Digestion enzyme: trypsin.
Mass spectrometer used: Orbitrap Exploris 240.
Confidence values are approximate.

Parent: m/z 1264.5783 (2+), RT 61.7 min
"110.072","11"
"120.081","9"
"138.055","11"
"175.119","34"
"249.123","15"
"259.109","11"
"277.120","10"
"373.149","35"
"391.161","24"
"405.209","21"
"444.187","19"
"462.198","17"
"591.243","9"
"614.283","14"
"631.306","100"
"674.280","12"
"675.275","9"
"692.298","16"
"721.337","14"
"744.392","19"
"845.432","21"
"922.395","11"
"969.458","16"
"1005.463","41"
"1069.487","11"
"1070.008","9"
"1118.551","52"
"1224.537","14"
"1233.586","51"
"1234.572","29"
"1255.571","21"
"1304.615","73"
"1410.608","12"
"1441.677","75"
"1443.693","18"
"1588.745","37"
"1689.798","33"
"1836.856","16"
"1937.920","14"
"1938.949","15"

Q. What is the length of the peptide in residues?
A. 21 residues in total.

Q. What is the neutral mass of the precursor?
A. Taking the proton mass 1.00728 off the m/z and then multiplying by 2 gives 2527.142 Da.

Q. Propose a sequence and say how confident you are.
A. EFNAETFTFHADIC(cam)TLPETER
Match probability: 99%

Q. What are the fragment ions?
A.
175.119,y1
405.209,y3
631.306,y5
744.392,y6
845.432,y7
1005.463,y8
1118.551,y9
1233.586,y10
1304.615,y11
1441.677,y12
721.337,y12(2+)
1588.745,y13
1689.798,y14
1836.856,y15
1937.920,y16
969.458,y16(2+)
1069.487,y18(2+)
277.120,b2
391.161,b3
462.198,b4
591.243,b5
692.298,b6
1224.537,b10
1410.608,b12
614.283,y5-17
259.109,b2-18
373.149,b3-18
444.187,b4-18
674.280,b6-18
675.275,b6-17
922.395,b8-18
249.123,a2
1255.571,prec-18(2+)
110.072,imm H
120.081,imm F

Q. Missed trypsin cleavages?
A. Zero.